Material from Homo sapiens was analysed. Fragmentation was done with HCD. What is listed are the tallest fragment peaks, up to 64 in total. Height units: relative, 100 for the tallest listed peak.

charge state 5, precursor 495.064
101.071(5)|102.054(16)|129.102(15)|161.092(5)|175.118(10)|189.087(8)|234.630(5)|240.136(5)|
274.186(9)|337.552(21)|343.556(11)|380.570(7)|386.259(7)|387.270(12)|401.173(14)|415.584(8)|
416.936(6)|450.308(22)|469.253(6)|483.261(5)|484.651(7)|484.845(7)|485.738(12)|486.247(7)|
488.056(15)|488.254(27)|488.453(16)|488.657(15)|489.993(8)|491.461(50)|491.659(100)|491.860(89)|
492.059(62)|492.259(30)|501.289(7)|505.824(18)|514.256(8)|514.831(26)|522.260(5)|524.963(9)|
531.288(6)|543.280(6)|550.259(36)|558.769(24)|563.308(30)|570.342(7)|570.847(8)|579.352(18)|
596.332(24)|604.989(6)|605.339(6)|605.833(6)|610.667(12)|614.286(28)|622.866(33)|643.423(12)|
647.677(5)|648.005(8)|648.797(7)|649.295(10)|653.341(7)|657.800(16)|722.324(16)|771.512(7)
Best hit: ERDLQGRDEQSEEKKKQLVR (0.99)
Modifications: none
Elemental formula: C101H175N35O37
Share of listed intensity explained: 70%
From protein: Myosin-9 (MYH9, P35579)
Protein positions: 1570-1589
Species: Homo sapiens
Observed mass: 2470.284 Da
Order taken from the database: R2-D3, G6-D8, K16-Q17
Assigned peaks: Q immonium (101.07) | a1 (102.05) | y1 (175.12) | y2 (274.19) | y8³⁺ (343.56) | y6²⁺ (386.26) | y3 (387.27) | b3 (401.17) | y10³⁺ (415.58) | y7²⁺ (450.31) | y19⁵⁺ (469.25) | b8²⁺ (485.74) | p-H2O⁵⁺ (491.46) | p-NH3⁵⁺ (491.66) | p-NH3⁵⁺ M+1 (491.86) | p-NH3⁵⁺ M+2 (492.06) | p-NH3⁵⁺ M+3 (492.26) | y8-H2O²⁺ (505.82) | b4 (514.26) | y8²⁺ (514.83) | b9²⁺ (550.26) | y9-H2O²⁺ (570.34) | y9-H2O²⁺ M+1 (570.85) | y9²⁺ (579.35) | y15³⁺ (610.67) | b10²⁺ (614.29) | y10²⁺ (622.87) | y5 (643.42) | b11-H2O²⁺ (648.80) | b11-NH3²⁺ (649.30) | y16³⁺ (653.34) | b11²⁺ (657.80) | b12²⁺ (722.32) | y6 (771.51)